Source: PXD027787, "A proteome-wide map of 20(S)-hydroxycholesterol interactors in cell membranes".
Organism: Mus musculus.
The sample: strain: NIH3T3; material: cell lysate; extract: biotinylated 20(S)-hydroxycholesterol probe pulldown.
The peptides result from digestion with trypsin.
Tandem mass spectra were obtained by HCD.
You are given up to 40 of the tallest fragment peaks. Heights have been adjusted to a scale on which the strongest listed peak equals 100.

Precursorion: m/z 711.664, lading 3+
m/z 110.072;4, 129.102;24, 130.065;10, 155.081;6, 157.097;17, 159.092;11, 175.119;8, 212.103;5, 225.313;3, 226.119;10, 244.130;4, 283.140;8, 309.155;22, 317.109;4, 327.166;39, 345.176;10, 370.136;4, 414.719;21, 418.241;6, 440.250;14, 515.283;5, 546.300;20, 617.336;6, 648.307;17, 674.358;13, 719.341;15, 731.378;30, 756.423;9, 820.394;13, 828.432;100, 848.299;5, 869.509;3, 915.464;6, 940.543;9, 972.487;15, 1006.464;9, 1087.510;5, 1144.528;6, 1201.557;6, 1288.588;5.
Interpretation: (carb)-LSTLGSGGESGGDGSPGGAGATAAR
Confidence: 90%
Mods: carbamylation on the N-terminus
Chemical formula: C83H137N29O37
Calculated mass: 2131.9730 Da
Matched intensity: 75%
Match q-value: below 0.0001
Protein: Membrane-associated progesterone receptor component 2 (Pgrmc2, Q80UU9)
Position in protein: 10-34
Protein's organism: Mus musculus
Observed mass: 2131.970 Da
Order not fixed by the main ion series: L4-G5, S6-E9, G20-A21, T22-A24
Ion assignments: 828.432 [y10], 327.166 [b3-H2O], 731.378 [y9], 129.102 [a1], 414.719 [y10^2+], 546.300 [y6], 157.097 [b1], 972.487 [y12], 440.250 [b4-H2O], 674.358 [y8], 345.176 [b3], 226.119 [b2-H2O], 175.119 [y1], 283.140 [internal PGGA], 1201.557 [y15], 617.336 [y7], 418.241 [y4], 915.464 [y11], 155.081 [internal PG], 1144.528 [y14], 1288.588 [y16], 212.103 [internal PGG], 515.283 [b5], 1087.510 [y13], 317.109 [internal SGGD], 244.130 [b2]